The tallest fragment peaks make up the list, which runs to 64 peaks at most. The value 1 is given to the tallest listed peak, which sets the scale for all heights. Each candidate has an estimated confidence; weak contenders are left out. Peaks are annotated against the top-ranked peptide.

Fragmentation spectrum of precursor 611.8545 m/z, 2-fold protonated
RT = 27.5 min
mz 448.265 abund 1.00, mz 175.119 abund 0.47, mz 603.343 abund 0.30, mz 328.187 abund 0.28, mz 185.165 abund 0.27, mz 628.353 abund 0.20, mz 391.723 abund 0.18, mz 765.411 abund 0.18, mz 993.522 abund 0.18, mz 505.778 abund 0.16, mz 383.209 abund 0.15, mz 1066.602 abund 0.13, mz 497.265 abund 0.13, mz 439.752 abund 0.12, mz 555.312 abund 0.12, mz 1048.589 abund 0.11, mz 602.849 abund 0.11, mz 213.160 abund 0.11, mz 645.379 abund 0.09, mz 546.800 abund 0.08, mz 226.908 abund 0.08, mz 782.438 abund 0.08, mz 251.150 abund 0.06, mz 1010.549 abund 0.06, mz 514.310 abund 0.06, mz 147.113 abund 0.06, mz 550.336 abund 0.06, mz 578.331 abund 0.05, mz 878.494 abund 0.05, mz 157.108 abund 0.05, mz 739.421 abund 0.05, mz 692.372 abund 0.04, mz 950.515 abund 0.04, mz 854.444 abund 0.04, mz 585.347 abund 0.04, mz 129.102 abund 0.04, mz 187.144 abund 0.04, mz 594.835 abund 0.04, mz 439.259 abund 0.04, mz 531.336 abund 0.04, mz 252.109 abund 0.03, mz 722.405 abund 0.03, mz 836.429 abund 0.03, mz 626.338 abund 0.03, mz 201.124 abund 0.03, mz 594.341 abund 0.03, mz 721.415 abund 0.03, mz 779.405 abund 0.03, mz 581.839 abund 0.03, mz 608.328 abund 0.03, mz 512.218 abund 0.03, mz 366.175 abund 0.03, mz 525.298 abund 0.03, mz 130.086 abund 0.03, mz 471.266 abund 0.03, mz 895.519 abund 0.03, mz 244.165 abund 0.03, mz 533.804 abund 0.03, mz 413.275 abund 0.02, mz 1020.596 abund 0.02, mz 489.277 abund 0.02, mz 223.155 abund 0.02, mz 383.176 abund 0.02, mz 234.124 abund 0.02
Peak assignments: 175.12 is y1, 531.34 is y4, 645.38 is y5, 782.44 is y6, 391.72 is y6^2, 895.52 is y7, 448.27 is y7^2, 1010.55 is y8, 505.78 is y8^2, 555.31 is y9^2, 213.16 is b2, 328.19 is b3, 578.33 is b5, 692.37 is b6, 779.41 is b7, 1048.59 is b9, 157.11 is y1-18, 514.31 is y4-17, 628.35 is y5-17, 765.41 is y6-17, 383.21 is y6-17^2, 878.49 is y7-17, 439.26 is y7-18^2, 439.75 is y7-17^2, 993.52 is y8-17, 497.27 is y8-17^2, 546.80 is y9-17^2, 185.17 is a2, 550.34 is a5, 1020.60 is a9, 602.85 is prec-18^2, 603.34 is prec-17^2, 201.12 is internal-SL, 223.16 is internal-LH-28, 251.15 is internal-LH, 252.11 is internal-HN, 366.18 is internal-DLH, 471.27 is internal-NSLR
Best match: IVDLHNSLRR 99%
PTMs: none; Elemental formula: C52H91N19O15; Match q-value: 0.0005; Observed mass: 1221.694 Da; Residues whose order the peaks leave open: L8-R9

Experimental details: Enzyme: trypsin. Precursors were fragmented using HCD; instrument: Orbitrap Exploris 480.